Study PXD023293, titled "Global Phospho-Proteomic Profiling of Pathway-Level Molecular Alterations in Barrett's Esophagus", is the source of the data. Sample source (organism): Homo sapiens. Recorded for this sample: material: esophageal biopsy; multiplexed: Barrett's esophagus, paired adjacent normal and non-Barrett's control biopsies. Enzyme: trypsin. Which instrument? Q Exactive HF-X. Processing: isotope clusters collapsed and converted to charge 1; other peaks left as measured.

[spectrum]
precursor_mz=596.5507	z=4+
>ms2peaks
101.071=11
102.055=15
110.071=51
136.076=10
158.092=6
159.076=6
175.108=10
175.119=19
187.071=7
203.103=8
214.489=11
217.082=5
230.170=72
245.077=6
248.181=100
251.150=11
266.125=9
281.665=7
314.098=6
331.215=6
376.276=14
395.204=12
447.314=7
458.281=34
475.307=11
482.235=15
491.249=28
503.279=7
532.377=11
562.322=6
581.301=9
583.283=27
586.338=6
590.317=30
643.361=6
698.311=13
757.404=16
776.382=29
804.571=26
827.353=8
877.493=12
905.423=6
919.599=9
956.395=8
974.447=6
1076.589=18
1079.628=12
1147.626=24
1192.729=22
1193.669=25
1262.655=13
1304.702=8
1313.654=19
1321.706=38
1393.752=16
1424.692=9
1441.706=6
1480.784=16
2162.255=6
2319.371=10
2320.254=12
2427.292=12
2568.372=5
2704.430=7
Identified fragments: y1 +R = 175.119, y3 +GY = 395.204, y4 +S = 482.235, y5 +T = 583.283, y6 +D = 698.311, y7 +E = 827.353, y8 +E = 956.395, y9 +K(+229.16) = 1313.654, y10 +Q = 1441.706, b2 +TT = 203.103, b5 +IHQ = 581.301, y1-NH3 = 158.092, y10-NH3 = 1424.692, a2 = 175.108, immonium Q = 101.071, immonium E = 102.055, immonium H = 110.071, immonium Y = 136.076, cleaved tag = 230.170
Potential peptides:
* TTIHQLTM(+15.99)QK(+229.16)EEDTSGYR, probability 99%
Mods: oxidation on M8 and a TMT 6/10/11-plex tag on K10
Molecular formula: C97[13C]4H164N27[15N]O36S
Monoisotopic mass: 2382.1688 Da
Precursor mass error: +2.0 ppm
Share of listed intensity explained: 32%
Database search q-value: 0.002
Protein: Desmoplakin (DSP, P15924)
Protein positions: 1375-1392
Order taken from the database: I3-Q5, L6-M8, G16-Y17